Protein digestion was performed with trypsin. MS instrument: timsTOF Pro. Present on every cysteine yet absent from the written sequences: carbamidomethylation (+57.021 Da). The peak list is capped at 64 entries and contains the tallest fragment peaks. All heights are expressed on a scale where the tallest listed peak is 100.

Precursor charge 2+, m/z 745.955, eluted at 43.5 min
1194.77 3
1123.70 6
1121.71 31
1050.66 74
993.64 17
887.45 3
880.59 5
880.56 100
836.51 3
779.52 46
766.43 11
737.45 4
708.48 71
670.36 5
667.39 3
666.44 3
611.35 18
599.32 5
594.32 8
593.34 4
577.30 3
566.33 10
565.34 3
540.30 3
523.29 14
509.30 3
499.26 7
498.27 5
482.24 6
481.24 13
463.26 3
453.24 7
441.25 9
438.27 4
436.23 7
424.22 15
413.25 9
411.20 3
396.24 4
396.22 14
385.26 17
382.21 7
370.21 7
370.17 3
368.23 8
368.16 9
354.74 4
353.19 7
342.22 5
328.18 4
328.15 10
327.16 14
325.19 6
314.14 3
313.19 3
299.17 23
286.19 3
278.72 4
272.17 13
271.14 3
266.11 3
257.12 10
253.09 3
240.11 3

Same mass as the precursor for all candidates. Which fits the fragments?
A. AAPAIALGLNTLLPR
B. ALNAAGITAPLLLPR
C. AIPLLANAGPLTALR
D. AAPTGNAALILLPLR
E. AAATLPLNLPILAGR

B fits best.

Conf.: very strong, 99%
Assignments:
272.17,y2
299.17,b3
313.19,int AAGI
353.19,b4-NH3
368.23,y3-NH3
370.21,b4
385.26,y3
413.25,a5
424.22,b5-NH3
441.25,b5
481.24,b6-NH3
498.27,b6
593.34,b7-H2O
594.32,b7-NH3
611.35,b7
708.48,y6
737.45,precursor-NH3 2+
779.52,y7
880.56,y8
993.64,y9
1050.66,y10
1121.71,y11